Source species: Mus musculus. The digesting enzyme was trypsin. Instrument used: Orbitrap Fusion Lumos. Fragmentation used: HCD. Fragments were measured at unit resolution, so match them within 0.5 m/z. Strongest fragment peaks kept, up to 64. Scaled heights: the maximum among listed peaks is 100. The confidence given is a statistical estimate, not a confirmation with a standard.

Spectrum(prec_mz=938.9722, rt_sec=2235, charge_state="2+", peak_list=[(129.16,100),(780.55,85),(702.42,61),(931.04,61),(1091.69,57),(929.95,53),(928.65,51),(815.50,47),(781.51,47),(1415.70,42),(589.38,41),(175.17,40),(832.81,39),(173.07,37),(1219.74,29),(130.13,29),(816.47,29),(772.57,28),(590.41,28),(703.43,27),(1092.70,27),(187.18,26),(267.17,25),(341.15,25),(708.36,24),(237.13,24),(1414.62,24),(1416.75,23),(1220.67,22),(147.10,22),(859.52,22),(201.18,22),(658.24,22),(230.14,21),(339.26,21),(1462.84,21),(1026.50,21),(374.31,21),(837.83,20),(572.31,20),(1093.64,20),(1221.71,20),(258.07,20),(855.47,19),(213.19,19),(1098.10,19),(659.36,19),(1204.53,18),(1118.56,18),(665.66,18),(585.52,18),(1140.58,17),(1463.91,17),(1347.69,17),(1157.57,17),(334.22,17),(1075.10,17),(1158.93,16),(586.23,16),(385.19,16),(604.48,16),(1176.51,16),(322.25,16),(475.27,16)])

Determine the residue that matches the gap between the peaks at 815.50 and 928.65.
The gap is 113.15, which matches leucine or isoleucine (L/I), residue mass 113.08.

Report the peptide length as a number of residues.
16 residues.

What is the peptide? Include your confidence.
1. SDDPDQQYLILNTARK, 99%

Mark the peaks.
129.16 (y(1)-H2O) | 780.55 (y(13)^2) | 702.42 (y(6)) | 1091.69 (y(9)) | 929.95 (parent-H2O^2) | 928.65 (y(8)) | 815.50 (y(7)) | 589.38 (y(5)) | 175.17 (a(2)) | 1219.74 (y(10)) | 816.47 (y(7) M+1) | 703.43 (y(6) M+1) | 1092.70 (y(9) M+1) | 1220.67 (y(10) M+1) | 147.10 (y(1)) | 658.24 (b(6)) | 1462.84 (y(12)) | 374.31 (y(3)) | 572.31 (y(5)-NH3) | 1463.91 (y(12) M+1) | 1347.69 (y(11)) | 1157.57 (b(10)-H2O) | 475.27 (y(4))

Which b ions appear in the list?
b6.